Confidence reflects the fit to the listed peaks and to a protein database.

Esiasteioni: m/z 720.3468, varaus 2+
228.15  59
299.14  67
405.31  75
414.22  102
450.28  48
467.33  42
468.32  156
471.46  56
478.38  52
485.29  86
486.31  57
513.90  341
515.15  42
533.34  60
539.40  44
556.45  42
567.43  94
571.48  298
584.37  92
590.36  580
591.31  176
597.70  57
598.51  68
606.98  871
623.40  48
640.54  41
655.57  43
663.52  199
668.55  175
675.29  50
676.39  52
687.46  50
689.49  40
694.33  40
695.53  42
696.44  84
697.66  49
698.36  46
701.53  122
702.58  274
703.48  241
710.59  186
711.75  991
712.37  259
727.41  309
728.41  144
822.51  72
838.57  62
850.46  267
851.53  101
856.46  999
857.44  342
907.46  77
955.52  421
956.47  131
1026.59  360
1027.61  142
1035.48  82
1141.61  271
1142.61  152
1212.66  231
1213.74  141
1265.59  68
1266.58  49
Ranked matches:
* NLADAVEHGQTER: 99%
Mods: none
Formula: C58H94N20O23
Matched intensity: 81%
Cleavages seen: 11 of 12
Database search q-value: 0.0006
Source protein: Ion-translocating oxidoreductase complex subunit C (rnfC, A0A1M6EGY8)
Organism: Butyrivibrio fibrisolvens
Precursor neutral mass: 1438.679 Da
Fragment assignments: b2 = 228.15, b3 = 299.14, y3 = 405.31, b4 = 414.22, b5-H2O = 467.33, b5-NH3 = 468.32, y8²⁺ = 478.38, b5 = 485.29, y9²⁺ = 513.90, y4 = 533.34, a6 = 556.45, b6-NH3 = 567.43, y10²⁺ = 571.48, b6 = 584.37, y5 = 590.36, y5 isotope = 591.31, y11²⁺ = 606.98, y12²⁺ = 663.52, b7-H2O = 695.53, b7-NH3 = 696.44, precursor-H2O²⁺ = 711.75, y6 = 727.41, y6 isotope = 728.41, a8 = 822.51, y7-H2O = 838.57, b8 = 850.46, b8 isotope = 851.53, y7 = 856.46, y7 isotope = 857.44, b9 = 907.46, y8 = 955.52, y8 isotope = 956.47, y9 = 1026.59, y9 isotope = 1027.61, b10 = 1035.48, y10 = 1141.61, y10 isotope = 1142.61, y11 = 1212.66, y11 isotope = 1213.74, b12 = 1265.59, b12 isotope = 1266.58

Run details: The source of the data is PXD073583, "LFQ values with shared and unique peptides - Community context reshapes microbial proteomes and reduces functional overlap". Sample conditions: medium: YCFA medium. Protease for the digest: trypsin. Fragmentation was carried out by CID. MS2 resolution: low (0.5 m/z tolerance).